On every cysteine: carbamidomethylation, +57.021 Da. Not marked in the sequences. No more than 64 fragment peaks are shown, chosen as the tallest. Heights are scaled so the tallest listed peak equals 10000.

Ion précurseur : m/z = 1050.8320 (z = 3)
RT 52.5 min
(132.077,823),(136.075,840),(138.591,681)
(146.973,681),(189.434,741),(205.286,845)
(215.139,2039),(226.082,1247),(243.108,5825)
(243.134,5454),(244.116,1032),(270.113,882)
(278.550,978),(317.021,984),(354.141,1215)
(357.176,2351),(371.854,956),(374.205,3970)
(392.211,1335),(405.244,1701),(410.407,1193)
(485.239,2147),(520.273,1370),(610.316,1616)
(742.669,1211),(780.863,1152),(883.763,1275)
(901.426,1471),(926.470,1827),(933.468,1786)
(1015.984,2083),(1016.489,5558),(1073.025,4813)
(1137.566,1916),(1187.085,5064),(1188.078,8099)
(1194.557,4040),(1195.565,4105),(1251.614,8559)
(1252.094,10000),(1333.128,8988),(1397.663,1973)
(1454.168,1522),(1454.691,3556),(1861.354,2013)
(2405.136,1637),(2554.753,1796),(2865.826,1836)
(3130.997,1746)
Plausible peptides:
- IENQYETQITQIEHEVSSSGQEVQSSAK via the M+1 peak | 0.90
Mods: none
Chemical formula: C131H209N37O53
Monoisotopic mass: 3148.4796 Da
Explained intensity: 53%
Backbone bonds with an ion: 11 of 27
Species: Homo sapiens
Measured neutral mass: 3149.474 Da (M+1 peak)
Stretches of unproven order: I1-E2, T7-I9, T10-Q11, I12-V16, G20-V23, S25-K28
Peak annotations:
(132.077,823) ?,(136.075,840) imm(Y),(138.591,681) ?
(146.973,681) ?,(189.434,741) ?,(205.286,845) ?
(215.139,2039) a_2,(226.082,1247) ?,(243.108,5825) internal-NQ
(243.134,5454) b_2,(244.116,1032) ?,(270.113,882) ?
(278.550,978) ?,(317.021,984) ?,(354.141,1215) ?
(357.176,2351) b_3,(371.854,956) ?,(374.205,3970) y_4-H2O
(392.211,1335) y_4,(405.244,1701) ?,(410.407,1193) ?
(485.239,2147) b_4,(520.273,1370) y_5,(610.316,1616) ?
(742.669,1211) ?,(780.863,1152) ?,(883.763,1275) ?
(901.426,1471) y_17++,(926.470,1827) ?,(933.468,1786) y_9
(1015.984,2083) y_19++,(1016.489,5558) y_19++ isotope,(1073.025,4813) ?
(1137.566,1916) ?,(1187.085,5064) y_22++,(1188.078,8099) ?
(1194.557,4040) y_12,(1195.565,4105) y_12 isotope,(1251.614,8559) y_23++
(1252.094,10000) ?,(1333.128,8988) y_24++,(1397.663,1973) ?
(1454.168,1522) y_26++,(1454.691,3556) ?,(1861.354,2013) ?
(2405.136,1637) ?,(2554.753,1796) ?,(2865.826,1836) ?
(3130.997,1746) ?

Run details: The sample was obtained from Homo sapiens. Peptides were fragmented with HCD.